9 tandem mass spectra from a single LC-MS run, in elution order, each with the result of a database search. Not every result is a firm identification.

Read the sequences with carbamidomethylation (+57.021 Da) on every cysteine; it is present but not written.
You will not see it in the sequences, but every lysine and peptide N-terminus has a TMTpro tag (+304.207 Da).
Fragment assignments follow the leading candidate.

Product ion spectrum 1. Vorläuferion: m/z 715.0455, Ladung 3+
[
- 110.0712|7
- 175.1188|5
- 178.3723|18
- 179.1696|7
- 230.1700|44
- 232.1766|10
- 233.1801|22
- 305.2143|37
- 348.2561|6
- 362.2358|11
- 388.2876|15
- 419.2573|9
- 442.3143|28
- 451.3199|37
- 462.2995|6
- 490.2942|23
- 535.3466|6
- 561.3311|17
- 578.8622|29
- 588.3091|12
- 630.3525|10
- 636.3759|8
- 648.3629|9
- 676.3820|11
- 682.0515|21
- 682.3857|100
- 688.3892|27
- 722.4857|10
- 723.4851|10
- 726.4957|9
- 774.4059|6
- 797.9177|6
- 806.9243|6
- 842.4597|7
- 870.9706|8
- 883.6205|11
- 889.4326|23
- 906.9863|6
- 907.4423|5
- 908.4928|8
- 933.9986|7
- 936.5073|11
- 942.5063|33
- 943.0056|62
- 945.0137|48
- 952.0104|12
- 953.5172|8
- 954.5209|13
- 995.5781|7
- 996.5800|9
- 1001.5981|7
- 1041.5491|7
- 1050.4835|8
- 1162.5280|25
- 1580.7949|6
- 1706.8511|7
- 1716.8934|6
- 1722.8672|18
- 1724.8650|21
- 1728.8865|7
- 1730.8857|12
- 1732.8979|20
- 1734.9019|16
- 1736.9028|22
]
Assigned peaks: y1 +K (451.3199), y2 +K (883.6205), y2^2+ (442.3143), y4^2+ +AD (535.3466), y5^2+ +S (578.8622), y6^2+ +D (636.3759), y11 (1724.8650), b1 +G (362.2358), b2 +G (419.2573), b3 +A (490.2942), b4 +A (561.3311), b5 +S (648.3629), y11-H2O (1706.8511), y12-H3PO4^2+ (842.4597), b5-H2O (630.3525), b7-H3PO4 (774.4059), b8-H3PO4 (889.4326), b11-H3PO4 (1162.5280), b12-H3PO4^2+ (797.9177), a3 (462.2995), precursor-H3PO4^3+ (682.3857), whole tag (305.2143)
Suggested sequence: GGAASGS[Phospho]DSADKK, 0.90 / GGAAS[Phospho]GSDSADKK, 0.05
Monoisotopic mass: 2142.1140 Da

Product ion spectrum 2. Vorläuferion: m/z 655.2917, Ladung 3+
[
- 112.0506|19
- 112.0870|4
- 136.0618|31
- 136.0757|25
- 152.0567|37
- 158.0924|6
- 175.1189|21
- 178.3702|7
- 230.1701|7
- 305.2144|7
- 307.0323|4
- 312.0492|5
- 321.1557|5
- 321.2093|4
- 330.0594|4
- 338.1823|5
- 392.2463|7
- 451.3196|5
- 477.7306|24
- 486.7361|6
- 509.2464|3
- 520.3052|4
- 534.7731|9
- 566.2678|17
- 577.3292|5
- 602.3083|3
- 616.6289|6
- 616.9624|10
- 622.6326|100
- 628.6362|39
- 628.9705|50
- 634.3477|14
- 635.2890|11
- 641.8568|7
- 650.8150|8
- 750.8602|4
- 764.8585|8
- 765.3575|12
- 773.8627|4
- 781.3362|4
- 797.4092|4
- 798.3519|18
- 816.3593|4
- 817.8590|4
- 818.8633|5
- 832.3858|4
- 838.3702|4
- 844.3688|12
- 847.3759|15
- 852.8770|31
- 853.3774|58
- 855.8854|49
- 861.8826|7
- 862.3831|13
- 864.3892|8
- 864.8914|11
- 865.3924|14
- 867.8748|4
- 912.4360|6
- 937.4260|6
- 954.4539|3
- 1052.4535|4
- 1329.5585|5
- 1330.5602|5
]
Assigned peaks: y1 +R (175.1189), y2 +Y (338.1823), y4 +GN (509.2464), y5 +G (566.2678), b1 +S (392.2463), b2 +Q (520.3052), b3 +G (577.3292), b4 +G (634.3477), b5 +Y (797.4092), b6 +D (912.4360), b7^2+ +R (534.7731), y1-NH3 (158.0924), y2-NH3 (321.1557), y6-H3PO4 (635.2890), y7-H3PO4 (798.3519), y8-H3PO4 (954.4539), y8-H3PO4^2+ (477.7306), b9-H3PO4^2+ (650.8150), b12-H3PO4^2+ (764.8585), precursor-H3PO4^3+ (622.6326), R-NH3 immonium (112.0870), Y immonium (136.0757), whole tag (305.2144), b12-H3PO4^2+ 13C (765.3575)
Suggested sequence: SQGGYDRYS[Phospho]GGNYR, 0.99
Monoisotopic mass: 1962.8546 Da

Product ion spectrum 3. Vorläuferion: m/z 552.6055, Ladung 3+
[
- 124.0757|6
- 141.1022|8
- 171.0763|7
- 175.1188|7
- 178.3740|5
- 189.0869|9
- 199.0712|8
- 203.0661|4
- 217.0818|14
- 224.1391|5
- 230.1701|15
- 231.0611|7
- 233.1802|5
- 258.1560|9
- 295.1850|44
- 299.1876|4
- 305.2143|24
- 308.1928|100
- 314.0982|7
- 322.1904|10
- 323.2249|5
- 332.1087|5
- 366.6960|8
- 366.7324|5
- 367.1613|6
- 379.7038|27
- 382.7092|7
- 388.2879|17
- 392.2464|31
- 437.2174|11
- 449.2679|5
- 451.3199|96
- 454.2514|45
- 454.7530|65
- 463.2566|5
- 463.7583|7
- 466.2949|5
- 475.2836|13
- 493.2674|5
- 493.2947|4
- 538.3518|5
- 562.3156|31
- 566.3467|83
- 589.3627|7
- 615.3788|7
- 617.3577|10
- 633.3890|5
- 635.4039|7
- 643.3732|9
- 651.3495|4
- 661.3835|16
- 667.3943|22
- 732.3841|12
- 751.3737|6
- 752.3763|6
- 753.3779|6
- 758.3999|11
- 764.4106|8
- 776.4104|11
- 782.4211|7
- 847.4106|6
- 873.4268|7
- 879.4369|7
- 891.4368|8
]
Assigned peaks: y1 +K (451.3199), y2 +D (566.3467), y3 +T (667.3943), y4 +D (782.4211), b1 +S (392.2464), b2 +T (493.2947), y4-H2O (764.4106), y4-H2O^2+ (382.7092), y5-H2O (879.4369), b2-H2O (475.2836), b3-H3PO4 (562.3156), b4-H3PO4 (661.3835), b5-H3PO4 (776.4104), b6-H3PO4 (891.4368), internal DDT-H2O (314.0982), internal DDT (332.1087), whole tag (305.2143)
Suggested sequence: STS[Phospho]VDDTDK, 0.95
Monoisotopic mass: 1654.7948 Da

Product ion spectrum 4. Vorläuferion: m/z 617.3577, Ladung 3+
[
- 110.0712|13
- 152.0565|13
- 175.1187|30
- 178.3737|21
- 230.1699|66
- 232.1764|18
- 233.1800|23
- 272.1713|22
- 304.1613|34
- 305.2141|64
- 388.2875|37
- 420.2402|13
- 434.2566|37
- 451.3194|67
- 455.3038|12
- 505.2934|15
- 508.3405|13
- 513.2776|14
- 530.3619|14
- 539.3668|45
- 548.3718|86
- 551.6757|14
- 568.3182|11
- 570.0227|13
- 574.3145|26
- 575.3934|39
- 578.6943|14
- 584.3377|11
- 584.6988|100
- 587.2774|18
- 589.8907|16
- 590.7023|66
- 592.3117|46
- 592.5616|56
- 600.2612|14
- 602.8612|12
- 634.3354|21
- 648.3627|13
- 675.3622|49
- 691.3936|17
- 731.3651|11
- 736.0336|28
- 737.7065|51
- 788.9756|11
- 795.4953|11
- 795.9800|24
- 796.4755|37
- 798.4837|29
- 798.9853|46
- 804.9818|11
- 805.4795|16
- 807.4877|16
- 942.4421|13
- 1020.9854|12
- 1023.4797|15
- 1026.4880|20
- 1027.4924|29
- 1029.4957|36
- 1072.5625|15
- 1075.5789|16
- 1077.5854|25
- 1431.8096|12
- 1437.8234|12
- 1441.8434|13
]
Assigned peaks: y1 +K (451.3194), y2 +P (548.3718), y4^2+ +PK (539.3668), y5^2+ +T (589.8907), b1 +E (434.2566), y2-H2O (530.3619), b3-H3PO4 (574.3145), b4-H3PO4 (675.3622), b6-H3PO4^2+ (602.8612), precursor-H3PO4^3+ (584.6988), whole tag (305.2141)
Suggested sequence: EGT[Phospho]TPKPK, 0.90 / EGTT[Phospho]PKPK, 0.10
Monoisotopic mass: 1849.0532 Da

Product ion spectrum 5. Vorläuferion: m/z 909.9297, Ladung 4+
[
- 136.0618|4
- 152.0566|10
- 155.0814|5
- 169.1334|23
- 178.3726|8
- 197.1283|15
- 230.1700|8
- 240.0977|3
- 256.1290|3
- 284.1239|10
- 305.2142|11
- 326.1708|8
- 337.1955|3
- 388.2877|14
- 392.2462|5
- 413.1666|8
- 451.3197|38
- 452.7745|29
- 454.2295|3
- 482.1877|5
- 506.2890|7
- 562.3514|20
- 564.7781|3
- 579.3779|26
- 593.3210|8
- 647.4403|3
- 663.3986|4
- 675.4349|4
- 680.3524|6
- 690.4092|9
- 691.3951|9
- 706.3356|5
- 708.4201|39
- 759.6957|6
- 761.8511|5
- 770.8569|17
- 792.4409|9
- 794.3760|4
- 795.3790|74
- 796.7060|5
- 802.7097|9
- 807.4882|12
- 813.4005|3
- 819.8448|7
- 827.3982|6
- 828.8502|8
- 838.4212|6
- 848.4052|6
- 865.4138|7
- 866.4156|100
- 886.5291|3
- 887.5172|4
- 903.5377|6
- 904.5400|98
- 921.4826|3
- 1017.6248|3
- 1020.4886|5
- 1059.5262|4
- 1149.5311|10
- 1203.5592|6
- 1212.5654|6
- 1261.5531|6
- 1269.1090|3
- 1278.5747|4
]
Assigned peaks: y1 +K (451.3197), y2 +Q (579.3779), y3 +E (708.4201), y4 +V (807.4882), y5 +P (904.5400), y5^2+ (452.7745), y6 +I (1017.6248), y21^4+ (761.8511), b1 +S (392.2462), b2 +N (506.2890), b3 +S (593.3210), b4 +S (680.3524), b5 +D (795.3790), b6 +A (866.4156), b8 +PG (1020.4886), b9 +E (1149.5311), b10 +E (1278.5747), y2-NH3 (562.3514), y3-H2O (690.4092), y3-NH3 (691.3951), y5-H2O (886.5291), y5-NH3 (887.5172), b6-H2O (848.4052), b10-NH3 (1261.5531), a6 (838.4212), internal PG (155.0814), internal PV-CO (169.1334), internal PV (197.1283), internal DAP (284.1239), internal PVE (326.1708), internal PGEE (413.1666), internal PVEQ (454.2295), internal TEK (663.3986), internal KEI (675.4349), internal ETEK (792.4409), whole tag (305.2142)
Suggested sequence: SNSSDAPGEES[Phospho]S[Phospho]SETEKEIPVEQK, 0.25 / SNSSDAPGEESS[Phospho]S[Phospho]ETEKEIPVEQK, 0.25 / SNSSDAPGEES[Phospho]SS[Phospho]ETEKEIPVEQK, 0.20 / SNSSDAPGEESS[Phospho]SET[Phospho]EKEIPVEQK, 0.10

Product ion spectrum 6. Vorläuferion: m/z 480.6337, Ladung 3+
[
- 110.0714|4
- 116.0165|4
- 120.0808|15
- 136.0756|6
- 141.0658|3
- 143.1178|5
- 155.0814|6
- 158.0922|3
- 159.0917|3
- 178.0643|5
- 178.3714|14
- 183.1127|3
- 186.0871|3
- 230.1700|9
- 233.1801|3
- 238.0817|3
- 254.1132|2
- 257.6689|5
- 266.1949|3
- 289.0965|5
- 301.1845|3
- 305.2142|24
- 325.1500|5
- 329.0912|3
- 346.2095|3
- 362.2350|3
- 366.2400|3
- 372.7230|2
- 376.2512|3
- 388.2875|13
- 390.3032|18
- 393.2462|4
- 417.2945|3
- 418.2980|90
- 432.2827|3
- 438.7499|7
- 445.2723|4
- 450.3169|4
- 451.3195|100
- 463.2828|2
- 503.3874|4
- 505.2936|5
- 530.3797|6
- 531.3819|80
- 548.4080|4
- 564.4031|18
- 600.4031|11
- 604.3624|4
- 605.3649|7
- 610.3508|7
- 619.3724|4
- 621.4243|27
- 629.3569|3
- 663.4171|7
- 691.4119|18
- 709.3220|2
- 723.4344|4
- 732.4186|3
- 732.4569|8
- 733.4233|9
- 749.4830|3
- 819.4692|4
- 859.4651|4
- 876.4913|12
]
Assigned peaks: y1 +K (451.3195), y2 +L (564.4031), y3 +G (621.4243), y4 +Q (749.4830), b1 +I (418.2980), b2 +L (531.3819), b3 +C (691.4119), b4 +Q (819.4692), b5 +G (876.4913), y4-NH3 (732.4569), b5-NH3 (859.4651), a1 (390.3032), a2 (503.3874), a3 (663.4171), internal QG-CO (158.0922), internal QG (186.0871), internal CQ (289.0965), whole tag (305.2142)
Suggested sequence: ILCQGLK, 0.98
Monoisotopic mass: 1438.8827 Da

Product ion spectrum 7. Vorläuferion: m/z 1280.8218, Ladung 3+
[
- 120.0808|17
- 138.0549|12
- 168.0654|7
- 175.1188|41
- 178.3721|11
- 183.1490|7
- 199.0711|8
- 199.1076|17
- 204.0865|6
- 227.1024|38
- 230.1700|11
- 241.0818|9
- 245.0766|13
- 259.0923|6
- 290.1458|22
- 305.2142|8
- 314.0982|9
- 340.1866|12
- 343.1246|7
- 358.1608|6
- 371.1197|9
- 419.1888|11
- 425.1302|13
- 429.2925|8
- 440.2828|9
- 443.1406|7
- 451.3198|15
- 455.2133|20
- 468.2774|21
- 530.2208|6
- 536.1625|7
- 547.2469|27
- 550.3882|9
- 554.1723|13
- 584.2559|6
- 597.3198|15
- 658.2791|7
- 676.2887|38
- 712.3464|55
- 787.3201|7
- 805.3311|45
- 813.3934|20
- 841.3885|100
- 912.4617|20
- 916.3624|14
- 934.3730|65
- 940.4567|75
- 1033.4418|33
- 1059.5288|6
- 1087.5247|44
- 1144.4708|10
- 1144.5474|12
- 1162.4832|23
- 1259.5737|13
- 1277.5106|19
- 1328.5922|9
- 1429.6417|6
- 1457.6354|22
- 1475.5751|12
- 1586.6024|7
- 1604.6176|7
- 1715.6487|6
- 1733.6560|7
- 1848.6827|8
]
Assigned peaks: y1 +R (175.1188), y2 +D (290.1458), y3 +E (419.1888), y4 +Q (547.2469), y5 +E (676.2887), y6 +E (805.3311), y7 +E (934.3730), y8 +V (1033.4418), y9 +E (1162.4832), y10 +D (1277.5106), b1 +Y (468.2774), b2 +E (597.3198), b3 +D (712.3464), b4 +E (841.3885), b5 +V (940.4567), b6 +F (1087.5247), b7 +G (1144.5474), b8 +D (1259.5737), y4-NH3 (530.2208), y5-H2O (658.2791), y6-H2O (787.3201), y7-H2O (916.3624), y9-H2O (1144.4708), y12-H3PO4 (1475.5751), y13-H3PO4 (1604.6176), y14-H3PO4 (1733.6560), y15-H3PO4 (1848.6827), b9-H3PO4 (1328.5922), b10-H3PO4 (1457.6354), a1 (440.2828), a4 (813.3934), a5 (912.4617), a6 (1059.5288), internal EP-CO (199.1076), internal EP (227.1024), internal EE-H2O (241.0818), internal ED (245.0766), internal EE (259.0923), internal PEL (340.1866), internal ELD (358.1608), internal PELD (455.2133), internal PELDE (584.2559), F immonium (120.0808), whole tag (305.2142)
Suggested sequence: YEDEVFGDS[Phospho]EPELDEES[Phospho]EDEVEEEQEDR, 0.99
Monoisotopic mass: 3839.4468 Da

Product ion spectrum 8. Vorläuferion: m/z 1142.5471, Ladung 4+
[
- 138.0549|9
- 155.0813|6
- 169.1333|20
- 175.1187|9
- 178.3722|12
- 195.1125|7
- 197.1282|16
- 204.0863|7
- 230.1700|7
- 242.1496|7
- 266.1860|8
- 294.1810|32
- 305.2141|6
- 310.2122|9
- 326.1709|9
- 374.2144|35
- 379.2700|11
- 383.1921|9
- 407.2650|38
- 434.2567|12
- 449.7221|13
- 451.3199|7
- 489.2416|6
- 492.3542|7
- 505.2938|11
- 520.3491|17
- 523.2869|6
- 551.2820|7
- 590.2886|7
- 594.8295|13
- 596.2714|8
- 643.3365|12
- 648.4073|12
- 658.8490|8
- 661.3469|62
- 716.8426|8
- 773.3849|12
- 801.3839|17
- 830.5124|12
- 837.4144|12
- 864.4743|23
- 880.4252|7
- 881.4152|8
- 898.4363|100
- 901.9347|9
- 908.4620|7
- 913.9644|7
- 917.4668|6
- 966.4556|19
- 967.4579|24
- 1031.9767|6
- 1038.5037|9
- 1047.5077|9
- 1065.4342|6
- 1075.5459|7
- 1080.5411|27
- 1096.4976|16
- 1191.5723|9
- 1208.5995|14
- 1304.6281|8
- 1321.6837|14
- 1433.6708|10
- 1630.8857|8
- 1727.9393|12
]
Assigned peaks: y1 +R (175.1187), y4 +AGA (374.2144), y5 +D (489.2416), y6 +T (590.2886), y8 +PN (801.3839), y9 +P (898.4363), y9^2+ (449.7221), y10 +S[Phospho] (1065.4342), b1 +E (434.2567), b2 +A (505.2938), b8^2+ (596.2714), b9 +I (1304.6281), b10^2+ +Q (716.8426), b11^2+ +L (773.3849), b12^2+ +Q (837.4144), b13^2+ +E (901.9347), b14^2+ +E (966.4556), b15^2+ +M (1031.9767), b16^2+ +E (1096.4976), y9-H2O (880.4252), y9-NH3 (881.4152), y10-H3PO4 (967.4579), y11-H3PO4 (1080.5411), y12-H3PO4 (1208.5995), y13-H3PO4 (1321.6837), y16-H3PO4 (1630.8857), y17-H3PO4 (1727.9393), y17-H3PO4^2+ (864.4743), b4-H3PO4 (661.3469), b14-H3PO4^2+ (917.4668), b16-H3PO4^2+ (1047.5077), internal GP (155.0813), internal PV-CO (169.1333), internal PP (195.1125), internal PV (197.1282), internal IQ (242.1496), internal PPV (294.1810), internal PVL (310.2122), internal EPV (326.1709), internal PVEG (383.1921), internal PPVL (407.2650), internal PPVLI (520.3491), internal PVEGPA (551.2820), internal PPVLIQ (648.4073), whole tag (305.2141)
Suggested sequence: EASS[Phospho]PPTHIQLQEEMEPVEGPAPPVLIQLS[Phospho]PPNTDAGAR, 0.75 / EAS[Phospho]SPPTHIQLQEEMEPVEGPAPPVLIQLS[Phospho]PPNTDAGAR, 0.25

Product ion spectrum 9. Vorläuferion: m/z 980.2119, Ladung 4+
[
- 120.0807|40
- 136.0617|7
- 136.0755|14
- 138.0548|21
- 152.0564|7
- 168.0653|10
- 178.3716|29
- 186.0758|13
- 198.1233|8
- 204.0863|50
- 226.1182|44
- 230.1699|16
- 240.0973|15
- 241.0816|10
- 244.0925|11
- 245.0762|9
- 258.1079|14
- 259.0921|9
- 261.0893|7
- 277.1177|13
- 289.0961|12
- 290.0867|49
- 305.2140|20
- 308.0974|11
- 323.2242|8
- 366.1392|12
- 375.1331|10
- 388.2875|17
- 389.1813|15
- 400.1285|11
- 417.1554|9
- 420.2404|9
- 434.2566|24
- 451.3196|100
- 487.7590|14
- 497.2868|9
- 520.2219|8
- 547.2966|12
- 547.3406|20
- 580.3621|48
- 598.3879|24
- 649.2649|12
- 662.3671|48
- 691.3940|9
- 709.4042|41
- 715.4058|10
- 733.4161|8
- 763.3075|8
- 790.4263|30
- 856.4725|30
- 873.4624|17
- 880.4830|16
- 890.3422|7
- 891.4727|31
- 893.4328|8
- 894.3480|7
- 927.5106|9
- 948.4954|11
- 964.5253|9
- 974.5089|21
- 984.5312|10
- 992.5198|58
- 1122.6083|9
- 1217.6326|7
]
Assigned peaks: y1 +K (451.3196), y2 +E (580.3621), y3 +E (709.4042), y4 +F (856.4725), y5 +Q (984.5312), b1 +E (434.2566), b2 +L (547.3406), b3 +D (662.3671), b4 +Q (790.4263), b5 +T (891.4727), b6 +T (992.5198), b8 +PQ (1217.6326), y3-H2O (691.3940), b5-H2O (873.4624), b6-H2O (974.5089), a6 (964.5253), internal PQ-CO (198.1233), internal PQ (226.1182), internal EQ-H2O (240.0973), internal EE-H2O (241.0816), internal DQ (244.0925), internal EQ (258.1079), internal EE (259.0921), internal ME (261.0893), internal FE (277.1177), internal QC (289.0961), internal MEN (375.1331), internal PQY (389.1813), internal QCQ (417.1554), internal PQYM (520.2219), internal PQYME (649.2649), internal PQYMEN (763.3075), F immonium (120.0807), Y immonium (136.0755), whole tag (305.2140)
Suggested sequence: ELDQTTPQYMENMEQVFEQCQQFEEK, 0.90
Monoisotopic mass: 3916.8091 Da
Probably co-isolated: NNLSFIETSALDSTNVEEAFK, charge 3, m/z 979.85; its peaks: y2 (598.3879), b4 (733.4161), b5 (880.4830), y5 (927.5106), b7 (1122.6083)

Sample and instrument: Species sampled: Mus musculus. For digestion, trypsin was used. Spectra from Orbitrap Fusion Lumos, fragmentation method HCD.